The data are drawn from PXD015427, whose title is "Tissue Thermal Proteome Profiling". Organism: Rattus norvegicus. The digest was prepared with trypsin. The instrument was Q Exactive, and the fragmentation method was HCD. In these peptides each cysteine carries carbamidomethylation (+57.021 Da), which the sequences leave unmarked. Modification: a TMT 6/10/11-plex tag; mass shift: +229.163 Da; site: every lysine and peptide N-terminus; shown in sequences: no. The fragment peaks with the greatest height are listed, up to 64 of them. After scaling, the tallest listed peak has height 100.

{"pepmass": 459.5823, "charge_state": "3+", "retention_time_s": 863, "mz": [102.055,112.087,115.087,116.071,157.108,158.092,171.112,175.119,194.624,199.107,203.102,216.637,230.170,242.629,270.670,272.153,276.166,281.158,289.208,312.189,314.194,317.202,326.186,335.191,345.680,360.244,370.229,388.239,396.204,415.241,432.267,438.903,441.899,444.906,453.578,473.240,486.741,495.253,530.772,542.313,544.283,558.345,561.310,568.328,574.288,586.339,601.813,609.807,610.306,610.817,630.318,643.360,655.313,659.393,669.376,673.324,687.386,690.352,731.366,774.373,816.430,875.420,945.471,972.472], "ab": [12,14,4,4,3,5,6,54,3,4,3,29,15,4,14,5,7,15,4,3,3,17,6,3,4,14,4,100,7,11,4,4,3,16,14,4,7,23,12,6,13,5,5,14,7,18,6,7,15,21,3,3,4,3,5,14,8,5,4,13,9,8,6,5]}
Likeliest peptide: SAPTTEETRR
Probability: 0.99
Other candidates: -
PTMs: only the fixed ones
Molecular formula: C53[13C]4H98N17[15N]O21
Bond coverage: 7 of 9
Matched peaks: 175.119: y(1); 432.267: y(3); 216.637: y(3)++; 561.310: y(4); 281.158: y(4)++; 690.352: y(5); 345.680: y(5)++; 396.204: y(6)++; 495.253: y(8)++; 530.772: y(9)++; 317.202: b(1); 388.239: b(2); 586.339: b(4); 687.386: b(5); 816.430: b(6); 945.471: b(7); 601.813: b(9)++; 157.108: y(1)-H2O; 158.092: y(1)-NH3; 314.194: y(2)-NH3; 415.241: y(3)-NH3; 544.283: y(4)-NH3; 272.153: y(4)-H2O++; 673.324: y(5)-NH3; 774.373: y(6)-NH3; 875.420: y(7)-NH3; 972.472: y(8)-NH3; 486.741: y(8)-NH3++; 370.229: b(2)-H2O; 568.328: b(4)-H2O; 669.376: b(5)-H2O; 289.208: a(1); 360.244: a(2); 558.345: a(4); 659.393: a(5); 453.578: p-H2O+++; 171.112: PT-CO internal; 199.107: PT internal; 203.102: TT internal; 102.055: immonium E; 112.087: immonium R-NH3; 230.170: whole tag